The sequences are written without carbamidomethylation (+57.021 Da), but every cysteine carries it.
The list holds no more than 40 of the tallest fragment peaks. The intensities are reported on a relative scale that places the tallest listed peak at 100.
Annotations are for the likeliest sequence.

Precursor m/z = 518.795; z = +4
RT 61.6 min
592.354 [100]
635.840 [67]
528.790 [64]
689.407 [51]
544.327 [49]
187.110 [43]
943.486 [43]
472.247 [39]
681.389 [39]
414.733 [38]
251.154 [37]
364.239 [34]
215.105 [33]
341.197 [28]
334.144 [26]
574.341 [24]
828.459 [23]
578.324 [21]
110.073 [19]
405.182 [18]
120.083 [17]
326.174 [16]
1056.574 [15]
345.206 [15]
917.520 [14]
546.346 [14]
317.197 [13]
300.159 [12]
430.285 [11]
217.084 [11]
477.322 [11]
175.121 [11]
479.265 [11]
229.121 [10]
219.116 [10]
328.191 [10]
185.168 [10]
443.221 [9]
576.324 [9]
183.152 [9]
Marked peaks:
| m/z | ion |
|---|---|
| 175.121 | y1 +R |
| 317.197 | y3 +AA |
| 430.285 | y4 +L |
| 544.327 | y5 +N |
| 681.389 | y6 +H |
| 341.197 | y6 2+ |
| 828.459 | y7 +F |
| 414.733 | y7 2+ |
| 943.486 | y8 +D |
| 472.247 | y8 2+ |
| 1056.574 | y9 +I |
| 528.790 | y9 2+ |
| 578.324 | y10 2+ +V |
| 635.840 | y11 2+ +D |
| 251.154 | b2 +IH |
| 364.239 | b3 +L |
| 477.322 | b4 +I |
| 592.354 | b5 +D |
| 689.407 | b6 +P |
| 345.206 | b6 2+ |
| 917.520 | b8 +LD |
| 574.341 | b5-H2O |
| 187.110 | DV-CO internal |
| 215.105 | DV internal |
| 229.121 | ID internal |
| 326.174 | IDP internal |
| 328.191 | LDV internal |
| 443.221 | DVID internal |
| 479.265 | HLID internal |
| 110.073 | immonium H |
| 120.083 | immonium F |
Peptide call: IHLIDPLDVIDFHNLAAR, almost certain, 99%
Mods: none
Matched intensity: 89%
Bonds covered: 15 of 17
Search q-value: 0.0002
Measured neutral mass: 2071.151 Da
Order not fixed by the main ion series: I1-H2

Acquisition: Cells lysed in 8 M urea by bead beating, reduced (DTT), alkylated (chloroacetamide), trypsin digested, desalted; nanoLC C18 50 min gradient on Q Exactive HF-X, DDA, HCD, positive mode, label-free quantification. Sample conditions: material: bacterial cells; medium: meat simulation medium; time: exponential growth phase. Digestion was done with trypsin. Instrument: Q Exactive HF-X, HCD.